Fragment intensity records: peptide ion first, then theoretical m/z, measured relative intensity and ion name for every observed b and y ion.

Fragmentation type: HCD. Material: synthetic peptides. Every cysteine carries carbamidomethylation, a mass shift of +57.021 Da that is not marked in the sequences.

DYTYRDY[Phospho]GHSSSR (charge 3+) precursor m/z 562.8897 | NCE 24
175.119	3	y1
279.098	14	b2
287.141	12	y5++
315.651	6	y6++
349.183	7	y3
380.145	2	b3
436.215	31	y4
437.166	47	y7++
494.680	3	y8++
543.209	2	b4
572.730	7	y9++
626.227	26	b9++
630.295	6	y6
654.262	26	y10++
669.743	7	b10++
704.786	100	y11++
814.337	24	b6
1114.388	6	b8

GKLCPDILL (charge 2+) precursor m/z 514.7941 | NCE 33
132.102	46	y1
186.124	8	b2
245.186	23	y2
299.208	5	b3
336.163	6	b6++
392.705	4	b7++
459.238	22	b4
570.350	4	y5
671.318	54	b6
784.402	100	b7
897.486	22	b8

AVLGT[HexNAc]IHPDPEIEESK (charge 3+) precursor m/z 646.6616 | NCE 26
147.113	6	y1
171.113	72	b2
234.145	23	y2
284.197	12	b3
341.218	3	b4
363.187	10	y3
416.208	1	y7++
492.230	8	y4
590.778	14	y10++
605.314	10	y5
799.383	2	y12++
827.894	30	y13++
831.409	62	y7
884.436	100	y14++
933.970	1	y15++
946.436	5	y8
1043.489	76	y9
1180.548	34	y10
1293.632	4	y11